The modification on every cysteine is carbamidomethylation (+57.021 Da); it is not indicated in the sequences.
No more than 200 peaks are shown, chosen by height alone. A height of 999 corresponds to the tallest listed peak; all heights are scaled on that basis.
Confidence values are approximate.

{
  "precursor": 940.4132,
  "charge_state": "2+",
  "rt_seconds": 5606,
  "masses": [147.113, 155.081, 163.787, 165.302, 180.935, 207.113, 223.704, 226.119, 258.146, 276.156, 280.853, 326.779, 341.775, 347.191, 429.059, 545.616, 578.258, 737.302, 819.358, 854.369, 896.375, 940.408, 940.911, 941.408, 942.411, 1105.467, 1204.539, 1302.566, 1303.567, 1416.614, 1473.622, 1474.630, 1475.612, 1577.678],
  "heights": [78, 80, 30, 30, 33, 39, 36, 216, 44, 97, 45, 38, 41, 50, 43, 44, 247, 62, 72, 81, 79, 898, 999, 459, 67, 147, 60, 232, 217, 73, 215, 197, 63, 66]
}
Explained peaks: y1 at 147.113 | y2 at 276.156 | y3 at 347.191 | y5 at 578.258 | y10 at 1105.467 | y11 at 1204.539 | y13 at 1416.614 | y14 at 1473.622 | y16²⁺ at 854.369 | b13 at 1302.566 | y2-H2O at 258.146 | y17-NH3²⁺ at 896.375 | b2-H2O at 155.081 | b3-H2O at 226.119 | prec²⁺ at 940.408 | prec²⁺+i at 940.911 | prec²⁺+2i at 941.408 | b13+i at 1303.567 | y14+i at 1474.630
Potential peptides: {"ATAYGPDVYGAVDACAEK + a sodium ion in place of a proton (+21.982 Da) (site open)": "90%"}
Species: Bdellovibrio bacteriovorus
Neutral mass: 1878.812 Da

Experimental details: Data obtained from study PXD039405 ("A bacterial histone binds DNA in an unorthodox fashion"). The sample: organism: Bdellovibrio bacteriovorus; material: cells; extract: whole cell extract; method: Q Exactive, HCD, 120 min gradient. Digestion of the proteins employed trypsin. Acquired with HCD fragmentation.